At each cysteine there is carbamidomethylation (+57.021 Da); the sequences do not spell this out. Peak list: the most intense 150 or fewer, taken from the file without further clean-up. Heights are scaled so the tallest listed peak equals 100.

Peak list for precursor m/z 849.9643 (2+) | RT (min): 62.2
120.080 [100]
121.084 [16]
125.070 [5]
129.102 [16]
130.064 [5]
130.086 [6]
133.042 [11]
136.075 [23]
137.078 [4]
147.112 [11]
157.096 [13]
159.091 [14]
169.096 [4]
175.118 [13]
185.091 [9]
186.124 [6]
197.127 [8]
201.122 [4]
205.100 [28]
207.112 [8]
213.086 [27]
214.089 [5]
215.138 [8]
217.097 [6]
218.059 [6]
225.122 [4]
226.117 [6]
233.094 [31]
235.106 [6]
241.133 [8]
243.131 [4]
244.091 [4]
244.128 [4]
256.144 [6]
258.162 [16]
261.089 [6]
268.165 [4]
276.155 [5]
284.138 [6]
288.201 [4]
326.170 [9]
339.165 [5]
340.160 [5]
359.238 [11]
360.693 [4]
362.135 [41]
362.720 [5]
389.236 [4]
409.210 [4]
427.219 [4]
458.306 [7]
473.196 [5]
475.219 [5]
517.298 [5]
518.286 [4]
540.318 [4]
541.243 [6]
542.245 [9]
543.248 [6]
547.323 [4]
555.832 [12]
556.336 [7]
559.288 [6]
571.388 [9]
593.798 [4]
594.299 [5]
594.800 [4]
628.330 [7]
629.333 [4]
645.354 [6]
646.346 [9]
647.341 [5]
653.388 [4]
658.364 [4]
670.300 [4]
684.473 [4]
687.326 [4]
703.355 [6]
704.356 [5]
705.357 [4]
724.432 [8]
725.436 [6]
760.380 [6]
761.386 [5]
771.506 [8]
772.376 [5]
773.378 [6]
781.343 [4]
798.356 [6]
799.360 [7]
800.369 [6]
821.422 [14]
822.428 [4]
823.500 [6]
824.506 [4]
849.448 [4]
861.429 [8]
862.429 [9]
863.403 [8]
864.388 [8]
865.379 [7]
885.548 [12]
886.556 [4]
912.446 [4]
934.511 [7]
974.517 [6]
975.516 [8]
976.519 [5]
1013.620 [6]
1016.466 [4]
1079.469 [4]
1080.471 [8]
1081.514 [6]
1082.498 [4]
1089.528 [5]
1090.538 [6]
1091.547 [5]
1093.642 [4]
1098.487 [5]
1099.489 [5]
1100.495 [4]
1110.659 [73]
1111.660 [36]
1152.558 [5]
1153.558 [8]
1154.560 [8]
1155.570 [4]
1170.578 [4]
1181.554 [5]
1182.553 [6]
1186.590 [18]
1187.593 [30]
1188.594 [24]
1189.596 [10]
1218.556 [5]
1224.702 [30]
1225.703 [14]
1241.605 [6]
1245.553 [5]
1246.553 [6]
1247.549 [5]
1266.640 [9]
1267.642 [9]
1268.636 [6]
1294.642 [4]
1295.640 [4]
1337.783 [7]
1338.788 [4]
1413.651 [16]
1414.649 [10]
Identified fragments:
y1: 175.118
y2: 288.201
y3: 359.238
y4: 458.306
y5: 571.388
y6: 684.473
y7: 771.506
y8: 885.548
y10: 1110.659
y10^2+: 555.832
y11: 1224.702
y12: 1337.783
b2: 233.094
b3: 362.135
b4: 475.219
b11: 1241.605
y10-NH3^2+: 547.323
a2: 205.100
NPQ internal: 340.160
y10^2+ isotope: 556.336
y8 isotope: 886.556
y10 isotope: 1111.660
y11 isotope: 1225.703
y12 isotope: 1338.788
Assignment: TMEINPQNSIIVALR
Posterior probability: 99%
Modified residues: none; Calculated monoisotopic mass: 1697.9134 Da; Mass error: +0.4 ppm; Intensity explained: 28%; Source protein: Histidine kinase/HSP90-like ATPase domain-containing protein (PHATRDRAFT_55230, B7GES3); Protein's organism: Phaeodactylum tricornutum; Neutral mass: 1697.914 Da; Order not shown by the fragments: T1-M2, P6-Q7
Probably mixed in: M[Oxidation]RLTQGCFSFLPDLTDQQIEK (3+), giving y1 147.112, y2 276.155, y3 389.236, y4 517.298, y5 645.354, b6 703.355, y6 760.380, y7 861.429, y8 974.517, y10 1186.590

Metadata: Species of origin: Phaeodactylum tricornutum. Conditions of this sample: material: cells. Protease used: trypsin. The instrument in this experiment was Q Exactive Plus.